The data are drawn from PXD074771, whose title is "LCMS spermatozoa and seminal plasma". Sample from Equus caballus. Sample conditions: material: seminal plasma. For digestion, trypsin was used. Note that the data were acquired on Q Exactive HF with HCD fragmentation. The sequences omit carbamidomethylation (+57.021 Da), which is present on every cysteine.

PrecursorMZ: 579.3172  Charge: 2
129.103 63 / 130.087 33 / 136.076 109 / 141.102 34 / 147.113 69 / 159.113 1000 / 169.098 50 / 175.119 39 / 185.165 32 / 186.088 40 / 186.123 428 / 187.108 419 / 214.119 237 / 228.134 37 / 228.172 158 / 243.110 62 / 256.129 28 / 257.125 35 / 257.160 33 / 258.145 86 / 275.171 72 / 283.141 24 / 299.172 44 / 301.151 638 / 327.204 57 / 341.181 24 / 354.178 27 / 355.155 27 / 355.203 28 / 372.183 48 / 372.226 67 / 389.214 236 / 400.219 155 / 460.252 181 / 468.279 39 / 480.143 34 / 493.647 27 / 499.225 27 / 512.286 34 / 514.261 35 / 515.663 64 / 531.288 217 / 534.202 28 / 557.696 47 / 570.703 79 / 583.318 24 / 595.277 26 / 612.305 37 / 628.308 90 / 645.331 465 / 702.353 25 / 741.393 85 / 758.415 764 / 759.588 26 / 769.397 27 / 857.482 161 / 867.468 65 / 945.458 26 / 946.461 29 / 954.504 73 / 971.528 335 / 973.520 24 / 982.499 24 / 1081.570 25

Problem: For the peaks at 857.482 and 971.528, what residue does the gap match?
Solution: The distance between the peaks is 114.046, which fits the residue mass of asparagine (N), 114.043.

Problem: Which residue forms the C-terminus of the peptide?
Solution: Lysine, written K.

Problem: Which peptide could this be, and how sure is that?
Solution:
#1 SVNVLNAANQK - 0.99

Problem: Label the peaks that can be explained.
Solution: 129.10 (y1-H2O), 130.09 (y1-NH3), 147.11 (y1), 159.11 (a2), 169.10 (b2-H2O), 186.09 (int NA), 186.12 (int VN-CO), 187.11 (b2), 214.12 (int VN), 228.13 (int LN), 243.11 (int NQ), 257.13 (int NAA), 257.16 (y2-H2O), 258.15 (y2-NH3), 275.17 (y2), 283.14 (b3-H2O), 299.17 (int LNA), 301.15 (b3), 327.20 (int NVL), 372.23 (a4), 389.21 (y3), 400.22 (b4), 460.25 (y4), 514.26 (y5-NH3), 531.29 (y5), 628.31 (y6-NH3), 645.33 (y6), 741.39 (y7-NH3), 758.42 (y7), 857.48 (y8), 954.50 (y9-NH3), 971.53 (y9)

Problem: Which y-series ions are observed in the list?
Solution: y1, y2, y3, y4, y5, y6, y7, y8 and y9.